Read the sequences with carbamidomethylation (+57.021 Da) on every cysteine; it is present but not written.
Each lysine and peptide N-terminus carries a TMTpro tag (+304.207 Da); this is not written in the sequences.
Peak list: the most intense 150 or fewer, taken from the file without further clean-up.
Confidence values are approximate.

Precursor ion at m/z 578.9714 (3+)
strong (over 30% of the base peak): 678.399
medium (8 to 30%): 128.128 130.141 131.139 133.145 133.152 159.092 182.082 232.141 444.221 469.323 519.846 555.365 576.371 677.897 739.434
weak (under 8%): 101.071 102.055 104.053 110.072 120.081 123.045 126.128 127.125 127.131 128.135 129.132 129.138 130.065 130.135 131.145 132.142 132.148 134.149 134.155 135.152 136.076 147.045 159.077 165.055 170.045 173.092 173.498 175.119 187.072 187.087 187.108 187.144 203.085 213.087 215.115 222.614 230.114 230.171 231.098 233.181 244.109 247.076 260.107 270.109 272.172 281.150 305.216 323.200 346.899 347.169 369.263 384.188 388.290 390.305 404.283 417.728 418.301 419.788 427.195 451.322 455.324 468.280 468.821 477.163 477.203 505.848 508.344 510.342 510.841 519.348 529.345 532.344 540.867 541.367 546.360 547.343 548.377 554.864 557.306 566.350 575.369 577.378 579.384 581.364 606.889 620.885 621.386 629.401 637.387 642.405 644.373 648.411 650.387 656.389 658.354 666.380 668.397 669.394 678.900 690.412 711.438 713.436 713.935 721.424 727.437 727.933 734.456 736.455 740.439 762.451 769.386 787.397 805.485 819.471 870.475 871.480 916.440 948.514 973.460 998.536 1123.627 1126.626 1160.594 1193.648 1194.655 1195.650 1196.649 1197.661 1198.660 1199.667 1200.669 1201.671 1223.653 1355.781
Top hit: ITGWGEETLPDGR (confidence 99%)
Mods: only the fixed ones; Calculated mass: 1733.8909 Da; Precursor error: +0.8 ppm; Explained intensity: 39%; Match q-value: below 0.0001; Protein match: Tubulointerstitial nephritis antigen-like (Tinagl1, Q99JR5); Protein's organism: Mus musculus; Order not shown by the fragments: none
Interpreted peaks: 175.119: y1, 232.141: y2, 347.169: y3, 444.221: y4, 222.614: y4 2+, 557.306: y5, 658.354: y6, 787.397: y7, 916.440: y8, 973.460: y9, 418.301: b1, 519.348: b2, 576.371: b3, 762.451: b4, 819.471: b5, 948.514: b6, 215.115: y2-NH3, 427.195: y4-NH3, 769.386: y7-H2O, 1160.594: b8-H2O, 390.305: a1, 548.377: a3, 734.456: a4, 270.109: int(PDG), 102.055: imm. E, 159.092: imm. W, 305.216: whole tag, 126.128: reporter ion, 127.125: reporter ion, 127.131: reporter ion, 128.128: reporter ion, 128.135: reporter ion, 129.132: reporter ion, 129.138: reporter ion, 130.135: reporter ion, 130.141: reporter ion, 131.139: reporter ion, 131.145: reporter ion, 132.142: reporter ion, 132.148: reporter ion, 133.145: reporter ion, 133.152: reporter ion, 134.149: reporter ion, 134.155: reporter ion, 135.152: reporter ion, 577.378: b3 13C

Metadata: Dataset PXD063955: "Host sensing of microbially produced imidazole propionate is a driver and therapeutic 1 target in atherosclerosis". Sample organism: Mus musculus. Digestion enzyme: trypsin. Spectra from Orbitrap Fusion, fragmentation method HCD.